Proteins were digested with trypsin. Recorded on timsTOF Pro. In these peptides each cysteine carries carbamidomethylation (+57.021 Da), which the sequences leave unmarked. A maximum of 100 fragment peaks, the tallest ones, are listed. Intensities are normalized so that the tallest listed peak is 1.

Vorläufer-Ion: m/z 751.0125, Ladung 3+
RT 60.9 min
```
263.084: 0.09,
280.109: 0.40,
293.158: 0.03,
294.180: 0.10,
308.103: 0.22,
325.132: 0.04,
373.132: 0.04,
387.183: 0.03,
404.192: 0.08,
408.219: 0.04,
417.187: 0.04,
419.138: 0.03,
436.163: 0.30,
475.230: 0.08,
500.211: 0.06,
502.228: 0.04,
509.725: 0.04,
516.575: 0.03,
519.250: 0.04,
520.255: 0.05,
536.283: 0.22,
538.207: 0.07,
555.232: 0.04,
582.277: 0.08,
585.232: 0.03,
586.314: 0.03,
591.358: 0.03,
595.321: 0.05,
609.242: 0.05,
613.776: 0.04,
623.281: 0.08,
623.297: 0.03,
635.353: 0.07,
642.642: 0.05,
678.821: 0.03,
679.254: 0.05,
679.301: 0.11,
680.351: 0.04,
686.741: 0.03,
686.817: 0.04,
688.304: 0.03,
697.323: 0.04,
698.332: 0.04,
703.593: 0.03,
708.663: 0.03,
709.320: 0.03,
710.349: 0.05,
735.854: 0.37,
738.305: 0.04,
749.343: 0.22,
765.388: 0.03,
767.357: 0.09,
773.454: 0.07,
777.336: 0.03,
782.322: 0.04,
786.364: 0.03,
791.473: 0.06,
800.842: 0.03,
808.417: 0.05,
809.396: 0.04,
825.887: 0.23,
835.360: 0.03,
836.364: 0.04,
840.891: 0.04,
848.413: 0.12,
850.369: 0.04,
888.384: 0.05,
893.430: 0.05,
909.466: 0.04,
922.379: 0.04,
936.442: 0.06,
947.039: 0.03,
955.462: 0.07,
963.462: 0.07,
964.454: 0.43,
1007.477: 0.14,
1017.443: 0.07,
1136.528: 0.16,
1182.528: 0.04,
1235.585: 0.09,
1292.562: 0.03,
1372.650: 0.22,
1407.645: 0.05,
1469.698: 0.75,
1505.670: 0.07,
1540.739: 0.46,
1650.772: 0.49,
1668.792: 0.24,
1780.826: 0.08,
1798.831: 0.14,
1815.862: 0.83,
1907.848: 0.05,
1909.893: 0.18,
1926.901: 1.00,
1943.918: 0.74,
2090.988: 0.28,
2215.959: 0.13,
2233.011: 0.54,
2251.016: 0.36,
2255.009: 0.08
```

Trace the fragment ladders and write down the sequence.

The precursor at m/z 751.0125 with charge 3+ has a neutral mass of 2250.016 Da.

y series, C-terminal residue first, counted from water plus a proton (19.018):
y2 294.180: +275.162 = a gap, perhaps F + K
y3 408.219: +114.039 = N
y4 536.283: +128.064 = Q
y5 635.353: +99.070 = V
y7 893.430: +258.077 = a gap consistent with E + E
y8 1007.477: +114.047 = N
y9 1136.528: +129.051 = E
y10 1235.585: +99.057 = V
y11 1372.650: +137.065 = H
y12 1469.698: +97.048 = P
y13 1540.739: +71.041 = A
y14 1668.792: +128.053 = Q
y15 1815.862: +147.070 = F
y16 1943.918: +128.056 = Q
y17 2090.988: +147.070 = F
Delta (MH+ - last y): 160.03 = C(+57.02)

b ions read from the N-terminal end; the starting point is a proton (1.007):
b2 308.103: +307.096 = a gap, perhaps C(+57.02) + F
b3 436.163: +128.060 = Q
b? 782.322: +346.159 = an unread stretch

Result: CFQFQAPHVEN[258.077]VQN[275.162], incomplete where a mass is shown.

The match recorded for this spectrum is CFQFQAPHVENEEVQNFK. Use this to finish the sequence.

258.077 = EE (calculated 258.085)
275.162 = FK (calculated 275.163)
Total: 2250.016 Da calculated, 2250.016 Da from the precursor.

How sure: near certain
Peaks accounted for:
m/z 294.180: y2 +FK
m/z 408.219: y3 +N
m/z 536.283: y4 +Q
m/z 635.353: y5 +V
m/z 893.430: y7 +EE
m/z 1007.477: y8 +N
m/z 1136.528: y9 +E
m/z 1235.585: y10 +V
m/z 1372.650: y11 +H
m/z 686.817: y11 2+
m/z 1469.698: y12 +P
m/z 1540.739: y13 +A
m/z 1668.792: y14 +Q
m/z 1815.862: y15 +F
m/z 1943.918: y16 +Q
m/z 2090.988: y17 +F
m/z 308.103: b2 +CF
m/z 436.163: b3 +Q
m/z 782.322: b6 +FQA
m/z 519.250: y4-NH3
m/z 1650.772: y14-H2O
m/z 825.887: y14-H2O 2+
m/z 1798.831: y15-NH3
m/z 1926.901: y16-NH3
m/z 963.462: y16-H2O 2+
m/z 419.138: b3-NH3
m/z 500.211: b8-NH3 2+
m/z 613.776: b10-H2O 2+
m/z 280.109: a2
m/z 2251.016: prec
m/z 373.132: int(ENE)
m/z 404.192: int(QFQ)
m/z 475.230: int(QFQA)